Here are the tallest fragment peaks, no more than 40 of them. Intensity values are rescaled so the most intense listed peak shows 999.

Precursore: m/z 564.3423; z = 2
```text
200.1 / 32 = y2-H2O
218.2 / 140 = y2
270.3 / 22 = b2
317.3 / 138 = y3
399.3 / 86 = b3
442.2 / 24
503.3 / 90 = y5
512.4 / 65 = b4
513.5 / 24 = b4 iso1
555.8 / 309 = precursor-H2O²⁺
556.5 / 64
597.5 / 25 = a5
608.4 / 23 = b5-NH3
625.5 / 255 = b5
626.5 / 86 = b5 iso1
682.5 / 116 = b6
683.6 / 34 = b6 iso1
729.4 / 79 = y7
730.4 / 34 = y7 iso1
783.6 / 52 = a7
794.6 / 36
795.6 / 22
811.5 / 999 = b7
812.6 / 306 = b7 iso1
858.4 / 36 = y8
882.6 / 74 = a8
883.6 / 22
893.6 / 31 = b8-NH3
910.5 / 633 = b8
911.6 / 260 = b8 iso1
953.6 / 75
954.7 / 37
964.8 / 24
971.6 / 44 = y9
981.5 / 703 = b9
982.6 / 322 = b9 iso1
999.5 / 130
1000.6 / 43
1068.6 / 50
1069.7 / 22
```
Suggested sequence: RLELLGEVAK [99%]
Elemental formula: C50H90N14O15
Calculated mass: 1126.6710 Da
Mass error: -0.9 ppm
Backbone bonds with an ion: 9 of 9
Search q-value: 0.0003
Precursor neutral mass: 1126.670 Da

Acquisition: Source species: Oryza sativa. Sample conditions: material: undifferentiated cultured cells; extract: tryptic digest. Digestion enzyme: trypsin. Measured on LTQ Orbitrap. The fragment scans are low resolution (about ±0.5 m/z).